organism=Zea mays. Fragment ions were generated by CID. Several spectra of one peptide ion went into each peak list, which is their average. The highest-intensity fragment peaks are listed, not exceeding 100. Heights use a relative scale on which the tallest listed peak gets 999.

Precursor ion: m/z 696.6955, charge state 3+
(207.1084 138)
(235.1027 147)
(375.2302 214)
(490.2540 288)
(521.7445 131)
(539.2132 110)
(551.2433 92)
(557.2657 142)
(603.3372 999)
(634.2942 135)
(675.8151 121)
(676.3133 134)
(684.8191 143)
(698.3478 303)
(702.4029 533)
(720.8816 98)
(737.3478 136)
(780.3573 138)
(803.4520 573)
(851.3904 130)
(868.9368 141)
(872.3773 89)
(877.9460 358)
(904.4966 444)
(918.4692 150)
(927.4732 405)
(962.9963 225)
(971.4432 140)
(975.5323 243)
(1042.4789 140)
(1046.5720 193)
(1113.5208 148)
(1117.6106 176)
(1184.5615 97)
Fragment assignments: 375.2302 = y3; 490.2540 = y4; 603.3372 = y5; 702.4029 = y6; 803.4520 = y7; 904.4966 = y8; 975.5323 = y9; 1046.5720 = y10; 1117.6106 = y11; 720.8816 = y14++; 877.9460 = y18++; 927.4732 = y19++; 962.9963 = y20++; 235.1027 = b2; 872.3773 = b9; 971.4432 = b10; 1042.4789 = b11; 521.7445 = b11++; 1113.5208 = b12; 557.2657 = b12++; 1184.5615 = b13; 868.9368 = y18-H2O++; 918.4692 = y19-H2O++; 634.2942 = b14-H2O++; 684.8191 = b15-H2O++; 207.1084 = a2
Match: YAVGAGEHSVAAATTVLDLSR - very high, 99%
Mods: none
Formula: C90H146N26O31
Intensity explained: 85%
Bond coverage: 14 of 20
Residues whose order the peaks leave open: G4-E7, H8-S9, L19-R21